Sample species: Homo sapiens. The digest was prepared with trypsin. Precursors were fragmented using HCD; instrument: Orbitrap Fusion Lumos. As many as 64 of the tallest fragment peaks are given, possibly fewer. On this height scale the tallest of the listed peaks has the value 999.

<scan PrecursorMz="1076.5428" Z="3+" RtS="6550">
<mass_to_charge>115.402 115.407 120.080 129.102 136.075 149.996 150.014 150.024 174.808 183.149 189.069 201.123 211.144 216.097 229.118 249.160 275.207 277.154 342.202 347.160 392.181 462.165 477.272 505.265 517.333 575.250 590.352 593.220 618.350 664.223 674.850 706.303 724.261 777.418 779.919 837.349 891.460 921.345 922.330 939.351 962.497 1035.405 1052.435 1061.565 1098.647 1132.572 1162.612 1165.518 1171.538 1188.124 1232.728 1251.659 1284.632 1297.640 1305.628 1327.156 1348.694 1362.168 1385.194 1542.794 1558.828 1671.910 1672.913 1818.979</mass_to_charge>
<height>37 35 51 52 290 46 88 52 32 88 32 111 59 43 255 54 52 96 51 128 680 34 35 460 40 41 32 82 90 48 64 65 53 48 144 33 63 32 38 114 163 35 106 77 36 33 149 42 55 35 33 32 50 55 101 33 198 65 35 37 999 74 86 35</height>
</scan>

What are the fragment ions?
275.21 [y2], 517.33 [y4], 777.42 [y6], 891.46 [y7], 962.50 [y8], 1061.57 [y9], 1162.61 [y10], 1348.69 [y11], 674.85 [y11++], 1558.83 [y13], 779.92 [y13++], 1671.91 [y14], 1818.98 [y15], 1132.57 [y19++], 1305.63 [y22++], 1362.17 [y23++], 229.12 [b2], 392.18 [b3], 505.27 [b4], 618.35 [b5], 129.10 [y1-H2O], 201.12 [a2], 477.27 [a4], 590.35 [a5], 183.15 [int(IP-CO)], 211.14 [int(IP)], 216.10 [int(SQ)], 249.16 [int(LY-CO)], 277.15 [int(LY)], 462.17 [int(SQMD)], 120.08 [immonium F], 136.08 [immonium Y], 1672.91 [y14 iso1]

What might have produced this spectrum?
1. DLYLISQMDSDQFIPIWTVANMEEIKK [99%]